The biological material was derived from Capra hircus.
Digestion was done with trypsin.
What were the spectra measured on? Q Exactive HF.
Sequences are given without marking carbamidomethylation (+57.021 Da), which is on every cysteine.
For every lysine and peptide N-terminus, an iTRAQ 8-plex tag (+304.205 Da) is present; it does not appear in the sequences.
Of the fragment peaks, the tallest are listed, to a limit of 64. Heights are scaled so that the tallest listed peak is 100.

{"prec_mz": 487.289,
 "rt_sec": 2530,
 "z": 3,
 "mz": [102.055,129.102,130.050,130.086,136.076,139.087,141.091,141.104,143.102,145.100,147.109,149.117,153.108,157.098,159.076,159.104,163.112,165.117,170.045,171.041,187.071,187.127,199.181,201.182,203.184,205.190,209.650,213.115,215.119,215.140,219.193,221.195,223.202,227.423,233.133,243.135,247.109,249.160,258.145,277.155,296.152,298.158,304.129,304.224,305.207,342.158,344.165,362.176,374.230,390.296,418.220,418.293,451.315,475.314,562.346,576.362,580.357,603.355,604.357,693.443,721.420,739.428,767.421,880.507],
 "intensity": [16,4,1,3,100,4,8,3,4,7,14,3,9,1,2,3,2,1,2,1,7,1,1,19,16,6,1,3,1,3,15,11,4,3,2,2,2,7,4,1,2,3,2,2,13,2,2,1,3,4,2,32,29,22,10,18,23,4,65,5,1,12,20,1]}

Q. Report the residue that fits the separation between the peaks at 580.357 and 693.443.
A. The gap is 113.086, which matches leucine or isoleucine (L/I), residue mass 113.084.

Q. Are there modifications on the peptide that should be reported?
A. No modifications to list.

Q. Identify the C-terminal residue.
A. Lysine, K.

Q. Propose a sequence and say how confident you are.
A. IGEYLEK (0.98)

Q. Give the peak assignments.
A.
- y1 +K, 451.315
- y2 +E, 580.357
- y3 +L, 693.443
- b1 +I, 418.293
- b2 +G, 475.314
- b3 +E, 604.357
- b4 +Y, 767.421
- b5 +L, 880.507
- y2-H2O, 562.346
- a1, 390.296
- a3, 576.362
- a4, 739.428
- int(GE-CO), 159.076
- int(GE), 187.071
- int(YL-CO), 249.160
- int(YL), 277.155
- imm(E), 102.055
- imm(Y), 136.076

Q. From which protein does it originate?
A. TATA-binding protein interacting (TIP20) domain-containing protein (A0A8C2NHA8), residues 249 to 255; the same sequence is also encoded elsewhere (other genes: 5).

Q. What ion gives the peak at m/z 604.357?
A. The ion b3 gives the peak at m/z 604.357; it corresponds to the first 3 residues (IGE), charge 1+.